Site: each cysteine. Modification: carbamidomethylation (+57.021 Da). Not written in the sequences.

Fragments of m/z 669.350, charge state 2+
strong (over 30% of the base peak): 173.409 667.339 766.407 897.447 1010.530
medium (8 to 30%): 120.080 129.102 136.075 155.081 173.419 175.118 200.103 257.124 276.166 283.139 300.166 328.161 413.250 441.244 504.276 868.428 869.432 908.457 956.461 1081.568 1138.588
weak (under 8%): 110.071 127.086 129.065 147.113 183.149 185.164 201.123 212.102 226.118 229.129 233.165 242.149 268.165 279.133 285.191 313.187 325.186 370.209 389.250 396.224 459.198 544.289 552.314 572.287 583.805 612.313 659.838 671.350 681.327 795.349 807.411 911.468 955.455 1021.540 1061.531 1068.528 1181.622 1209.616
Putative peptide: GAAGALMVYDITR - 0.99
PTMs: none | Chemical formula: C58H96N16O18S | Calculated mass: 1336.6809 Da | Cleavages seen: 11 of 12 | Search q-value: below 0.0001 | Organism: Homo sapiens | Observed mass: 1336.685 Da
Peak annotations:
b2: 129.065
immonium Y: 136.075
y1: 175.118
b3: 200.103
a4: 229.129
int. GAL: 242.149
b4: 257.124
y2: 276.166
a5: 300.166
int. AGAL: 313.187
b5: 328.161
y3: 389.250
a6: 413.250
b6: 441.244
y4: 504.276
a7: 544.289
b7: 572.287
y5: 667.339
b8: 671.350
y6: 766.407
y7: 897.447
y8: 1010.530
y9: 1081.568
y10: 1138.588
y11: 1209.616

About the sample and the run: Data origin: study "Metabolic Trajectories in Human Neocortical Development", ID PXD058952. Organism of origin: Homo sapiens. The protease used was trypsin. Acquisition: HCD on Orbitrap Fusion.